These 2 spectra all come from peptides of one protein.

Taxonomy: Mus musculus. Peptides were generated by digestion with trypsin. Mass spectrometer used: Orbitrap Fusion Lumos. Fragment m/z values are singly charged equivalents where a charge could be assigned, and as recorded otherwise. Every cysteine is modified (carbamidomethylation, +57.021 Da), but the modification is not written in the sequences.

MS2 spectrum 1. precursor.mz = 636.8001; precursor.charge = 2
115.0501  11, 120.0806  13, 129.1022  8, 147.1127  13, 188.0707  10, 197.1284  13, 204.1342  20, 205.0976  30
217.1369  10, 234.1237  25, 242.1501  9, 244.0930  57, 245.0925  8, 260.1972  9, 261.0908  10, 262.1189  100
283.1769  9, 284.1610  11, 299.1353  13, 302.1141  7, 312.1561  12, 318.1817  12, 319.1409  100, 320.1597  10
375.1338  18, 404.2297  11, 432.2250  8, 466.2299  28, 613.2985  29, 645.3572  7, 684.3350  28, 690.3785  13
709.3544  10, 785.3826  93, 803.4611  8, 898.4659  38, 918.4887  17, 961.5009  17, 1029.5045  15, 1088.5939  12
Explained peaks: y1 +K 147.11 | y2 +G 204.13 | y4 +FD 466.23 | y5 +F 613.30 | y6 +A 684.34 | y7 +T 785.38 | y8 +I 898.47 | y9 +M 1029.50 | b2 +GG 115.05 | b3 +E 244.09 | b4 +M 375.13 | y1-H2O 129.10 | internal EM 261.09 | internal TAF 320.16 | imm. F 120.08
Candidate: GGEMITAFFDGK (99%)

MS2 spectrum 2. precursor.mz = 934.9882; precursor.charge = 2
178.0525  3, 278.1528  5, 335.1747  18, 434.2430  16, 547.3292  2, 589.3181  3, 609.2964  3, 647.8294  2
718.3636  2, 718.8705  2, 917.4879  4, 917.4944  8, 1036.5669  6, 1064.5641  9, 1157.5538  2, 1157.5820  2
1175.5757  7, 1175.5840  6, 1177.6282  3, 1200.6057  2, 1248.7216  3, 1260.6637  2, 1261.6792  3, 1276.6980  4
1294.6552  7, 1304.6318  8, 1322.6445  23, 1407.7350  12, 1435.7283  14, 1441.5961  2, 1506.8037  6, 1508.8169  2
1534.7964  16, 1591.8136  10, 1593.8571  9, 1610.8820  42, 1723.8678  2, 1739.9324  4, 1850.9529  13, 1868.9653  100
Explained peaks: y2 +MK 278.15 | y3 +G 335.17 | y4 +V 434.24 | y5 +I 547.33 | y11 1260.66 | y14 +PPR 1610.88 | y15 +E 1739.93 | b5 609.30 | b10 1175.58 | b11 +F 1322.64 | b12 +I 1435.73 | b12 2+ 718.36 | b13 +V 1534.80 | b14 +G 1591.81 | y14-NH3 1593.86 | b10-H2O 1157.58 | b11-H2O 1304.63 | a11 1294.66 | a12 1407.74 | a13 1506.80 | precursor 1868.97 | b12 2+ M+1 718.87
Candidate: EEPPRPLQNNFIVGMK (99%)

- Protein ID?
  Scm polycomb group protein like 2 (Scml2, B1AVB3).

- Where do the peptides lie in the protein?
  EEPPRPLQNNFIVGMK (139-154), GGEMITAFFDGK (799-810).

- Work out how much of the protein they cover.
  The peptides include 28 of the 969 residues of the protein (3%).